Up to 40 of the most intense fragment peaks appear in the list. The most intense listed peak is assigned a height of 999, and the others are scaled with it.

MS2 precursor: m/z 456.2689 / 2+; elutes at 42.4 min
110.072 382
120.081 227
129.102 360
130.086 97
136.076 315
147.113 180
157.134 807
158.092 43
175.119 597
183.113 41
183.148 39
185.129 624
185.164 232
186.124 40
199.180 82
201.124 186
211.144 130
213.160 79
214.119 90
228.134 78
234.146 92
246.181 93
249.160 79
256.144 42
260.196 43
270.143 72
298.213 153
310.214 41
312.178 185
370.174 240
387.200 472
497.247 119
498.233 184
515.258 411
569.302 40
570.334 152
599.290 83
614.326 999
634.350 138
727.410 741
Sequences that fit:
  ALIVQPDR: 98%
Molecular formula: C40H70N12O12
Intensity explained: 64%
Bond coverage: 5 of 7
Fragment matches:
ion	m/z
y5	614.33
a2	157.13
y6	727.41
b2	185.13
y1	175.12
y3	387.20
y4	515.26
y3-NH3	370.17
int IV-CO	185.16
y4-NH3	498.23
b3	298.21
y4-H2O	497.25
int IV	213.16
int VQ	228.13
y1-NH3	158.09

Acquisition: Source organism: Solanum lycopersicum. The proteins had been digested by trypsin. The mass spectrometer used for acquisition was Q Exactive.